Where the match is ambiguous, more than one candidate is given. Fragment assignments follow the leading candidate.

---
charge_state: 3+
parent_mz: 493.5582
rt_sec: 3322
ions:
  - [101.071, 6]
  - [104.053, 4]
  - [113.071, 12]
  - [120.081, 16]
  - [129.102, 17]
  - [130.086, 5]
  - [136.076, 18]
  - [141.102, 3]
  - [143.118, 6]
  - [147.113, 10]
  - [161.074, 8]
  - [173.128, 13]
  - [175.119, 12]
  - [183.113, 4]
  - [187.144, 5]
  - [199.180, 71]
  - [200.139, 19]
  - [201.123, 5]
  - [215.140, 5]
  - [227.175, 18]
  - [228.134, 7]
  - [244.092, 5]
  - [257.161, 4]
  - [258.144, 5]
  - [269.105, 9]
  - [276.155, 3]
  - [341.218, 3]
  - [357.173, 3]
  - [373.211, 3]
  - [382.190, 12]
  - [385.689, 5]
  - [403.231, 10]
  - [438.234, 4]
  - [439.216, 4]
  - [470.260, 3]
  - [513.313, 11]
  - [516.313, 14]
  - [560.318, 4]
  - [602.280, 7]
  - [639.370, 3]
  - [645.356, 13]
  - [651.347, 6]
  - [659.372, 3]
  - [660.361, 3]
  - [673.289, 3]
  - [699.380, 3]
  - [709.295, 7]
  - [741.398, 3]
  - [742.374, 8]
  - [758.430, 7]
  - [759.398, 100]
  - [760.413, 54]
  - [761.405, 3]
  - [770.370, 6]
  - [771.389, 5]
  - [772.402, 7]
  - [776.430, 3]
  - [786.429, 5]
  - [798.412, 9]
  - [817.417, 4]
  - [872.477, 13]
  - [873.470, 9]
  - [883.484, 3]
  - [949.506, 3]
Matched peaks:
147.11: y(1)
276.16: y(2)
439.22: y(3)
602.28: y(4)
770.37: y(6)
385.69: y(6)²⁺
269.11: b(2)
382.19: b(3)
709.30: b(6)
129.10: y(1)-H2O
130.09: y(1)-NH3
258.14: y(2)-H2O
104.05: immonium M
136.08: immonium Y
First choice: MHIPDDPAYYEK
Estimated confidence: 90%
Runners-up: none in contention
Modified residues: none | Theoretical neutral mass: 1477.6548 Da | Precursor mass error: -1.3 ppm | Explained intensity: 17% | Cleavages seen: 7 of 11 | Order not fixed by the main ion series: M1-H2, P4-D6, P7-A8
Likely also present: LINEIVER, 2+, precursor 493.29. Ions: y(1) 175.12, b(2) 227.18, b(3) 341.22, y(3) 403.23, b(4) 470.26, y(4) 516.31, y(5) 645.36, y(6) 759.40, y(7) 872.48

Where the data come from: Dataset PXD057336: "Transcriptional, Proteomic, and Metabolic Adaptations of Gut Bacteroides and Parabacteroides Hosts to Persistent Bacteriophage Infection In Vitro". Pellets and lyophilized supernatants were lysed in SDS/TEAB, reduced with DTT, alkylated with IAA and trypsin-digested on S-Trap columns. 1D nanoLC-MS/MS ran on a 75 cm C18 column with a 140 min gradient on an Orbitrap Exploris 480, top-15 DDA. Cleavage enzyme: trypsin. Fragment spectra were generated by HCD and measured on Orbitrap Exploris 480.